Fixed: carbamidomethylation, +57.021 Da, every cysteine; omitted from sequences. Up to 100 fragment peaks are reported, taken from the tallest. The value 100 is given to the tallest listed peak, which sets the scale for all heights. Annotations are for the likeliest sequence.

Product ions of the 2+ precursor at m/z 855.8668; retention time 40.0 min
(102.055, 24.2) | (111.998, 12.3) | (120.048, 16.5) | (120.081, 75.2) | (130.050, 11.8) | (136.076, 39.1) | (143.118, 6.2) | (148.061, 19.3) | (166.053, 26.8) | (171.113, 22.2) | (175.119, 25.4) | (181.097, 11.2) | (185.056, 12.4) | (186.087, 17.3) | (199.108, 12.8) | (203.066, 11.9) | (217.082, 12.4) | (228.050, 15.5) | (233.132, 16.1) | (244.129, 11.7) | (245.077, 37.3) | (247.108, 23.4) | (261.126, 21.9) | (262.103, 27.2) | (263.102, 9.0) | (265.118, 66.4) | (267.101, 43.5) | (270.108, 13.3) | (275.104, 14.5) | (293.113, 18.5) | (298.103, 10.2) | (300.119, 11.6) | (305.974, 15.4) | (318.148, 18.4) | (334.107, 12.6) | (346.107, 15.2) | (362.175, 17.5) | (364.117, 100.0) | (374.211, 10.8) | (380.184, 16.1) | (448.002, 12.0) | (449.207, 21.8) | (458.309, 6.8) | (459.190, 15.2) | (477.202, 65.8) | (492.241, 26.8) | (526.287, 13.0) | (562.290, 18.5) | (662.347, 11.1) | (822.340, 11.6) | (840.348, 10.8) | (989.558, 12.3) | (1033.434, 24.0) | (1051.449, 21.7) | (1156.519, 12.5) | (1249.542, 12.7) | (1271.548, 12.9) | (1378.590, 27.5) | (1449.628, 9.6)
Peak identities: 148.061 = y1, 262.103 = y2, 1156.519 = y10, 1271.548 = y11, 293.113 = b2, 840.348 = b6, 1051.449 = b8, 1249.542 = b10, 1378.590 = b11, 1449.628 = b12, 130.050 = y1-H2O, 245.077 = y2-NH3, 275.104 = b2-H2O, 822.340 = b6-H2O, 1033.434 = b8-H2O, 102.055 = a1, 265.118 = a2, 120.081 = immonium F, 136.076 = immonium Y
Match: EYFDERPNPTEANE
Match confidence: 99%
Alternatives: none in contention
PTMs: none
Share of listed intensity explained: 38%
Bonds covered: 9 of 13
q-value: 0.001
Precursor neutral mass: 1709.719 Da
Specificity: one end was not made by the enzyme
Residues the ladder does not order: E1-Y2, E5-R6, P7-N8, P9-T10

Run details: The sample is from Synechococcus elongatus PCC 7942 = FACHB-805. The study examines how thylakoid membranes and photosynthetic complexes are formed in the cyanobacterium Synechococcus elongatus PCC 7942. Thylakoid biogenesis was modulated by light: cultures were grown 14 days under growth light or high light, then the high-light culture was moved to low light for 5 days. Thylakoid membrane proteomes were compared across these stages by label-free quantification. Recorded for this sample: strain: PCC 7942; material: isolated thylakoid membranes; genotype: wild type; medium: BG11; treatment: growth light (40 µmol photons m-2 s-1); time: 14 days. Proteolysis: trypsin. Measurements were performed with Q Exactive as the instrument.